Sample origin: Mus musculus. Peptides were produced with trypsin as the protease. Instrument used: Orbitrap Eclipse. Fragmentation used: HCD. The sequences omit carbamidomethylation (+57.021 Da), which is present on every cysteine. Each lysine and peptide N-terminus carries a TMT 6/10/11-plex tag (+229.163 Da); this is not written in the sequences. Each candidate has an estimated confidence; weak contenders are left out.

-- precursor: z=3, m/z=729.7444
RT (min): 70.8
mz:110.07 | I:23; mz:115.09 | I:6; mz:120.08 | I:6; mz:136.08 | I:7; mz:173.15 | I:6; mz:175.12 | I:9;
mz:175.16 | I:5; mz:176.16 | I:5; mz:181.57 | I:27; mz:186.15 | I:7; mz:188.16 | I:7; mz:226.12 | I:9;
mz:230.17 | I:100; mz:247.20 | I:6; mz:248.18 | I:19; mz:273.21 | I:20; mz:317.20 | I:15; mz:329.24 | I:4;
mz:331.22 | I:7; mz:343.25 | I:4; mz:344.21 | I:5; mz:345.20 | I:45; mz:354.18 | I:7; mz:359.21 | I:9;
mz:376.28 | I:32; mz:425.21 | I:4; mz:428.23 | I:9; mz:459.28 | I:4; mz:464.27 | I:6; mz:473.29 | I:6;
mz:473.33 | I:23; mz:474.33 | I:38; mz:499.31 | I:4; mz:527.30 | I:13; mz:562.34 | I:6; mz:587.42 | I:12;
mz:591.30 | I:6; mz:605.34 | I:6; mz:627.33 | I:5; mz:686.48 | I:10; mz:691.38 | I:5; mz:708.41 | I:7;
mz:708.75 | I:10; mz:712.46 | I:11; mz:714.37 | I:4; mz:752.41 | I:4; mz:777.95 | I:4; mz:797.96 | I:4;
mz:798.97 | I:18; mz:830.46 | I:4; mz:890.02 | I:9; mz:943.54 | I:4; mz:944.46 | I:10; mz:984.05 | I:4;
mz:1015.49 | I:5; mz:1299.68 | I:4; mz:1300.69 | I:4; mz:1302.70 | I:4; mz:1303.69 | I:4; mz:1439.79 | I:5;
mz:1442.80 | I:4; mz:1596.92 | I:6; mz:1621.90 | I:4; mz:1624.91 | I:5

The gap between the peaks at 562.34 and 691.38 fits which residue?
The interval measures 129.04 and matches glutamate (E), residue mass 129.04.

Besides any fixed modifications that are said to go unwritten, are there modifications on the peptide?
Yes, specifically deamidation on N1 and oxidation on M2.

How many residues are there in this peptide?
It has 15 residues.

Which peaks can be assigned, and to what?
376.28 = y1 +K | 562.34 = y3 +GE | 691.38 = y4 +E | 1596.92 = y12 | 798.97 = y12(2+) | 345.20 = b1 +N[Deamidated] | 591.30 = b3 +M[Oxidation]V | 830.46 = y5-NH3 | 943.54 = y6-NH3 | 428.23 = b2-CH4SO | 527.30 = b3-CH4SO | 752.41 = b5-CH4SO | 317.20 = a1 | 708.41 = prec-CH4SO(3+) | 354.18 = int. PQQ | 425.21 = int. PQQA | 230.17 = tag ion | 708.75 = prec-CH4SO(3+) isotope

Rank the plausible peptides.
- N[Deamidated]M[Oxidation]VPQQALVIREGEK (confidence 98%)

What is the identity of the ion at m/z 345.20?
The peak at m/z 345.20 is b1: the first residue (N), charge 1+.

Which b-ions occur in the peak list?
b1 and b3.